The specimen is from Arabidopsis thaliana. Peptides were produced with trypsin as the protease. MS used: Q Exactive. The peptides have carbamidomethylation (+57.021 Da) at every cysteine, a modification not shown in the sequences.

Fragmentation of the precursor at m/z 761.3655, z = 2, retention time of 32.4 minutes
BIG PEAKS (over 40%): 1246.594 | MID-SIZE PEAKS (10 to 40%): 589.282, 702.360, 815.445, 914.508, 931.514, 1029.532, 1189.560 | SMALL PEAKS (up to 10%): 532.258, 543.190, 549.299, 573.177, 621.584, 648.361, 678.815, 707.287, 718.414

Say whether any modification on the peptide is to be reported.
No, nothing to report.

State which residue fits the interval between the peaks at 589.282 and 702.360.
It works out to 113.078, which fits leucine or isoleucine (L/I) (residue mass 113.084).

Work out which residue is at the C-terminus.
That is arginine (R).

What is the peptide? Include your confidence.
FQGCDVILGPEMR (very strong)

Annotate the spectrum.
y4 = 532.258, y5 = 589.282, y12-H2O++ = 678.815, y6 = 702.360, b6 = 707.287, y7 = 815.445, y8 = 914.508, y9 = 1029.532, y10 = 1189.560, y11 = 1246.594

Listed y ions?
y4, y5, y6, y7, y8, y9, y10 and y11.

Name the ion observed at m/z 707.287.
m/z 707.287 is labelled b6, which refers to the first 6 residues (FQGCDV), charge 1+.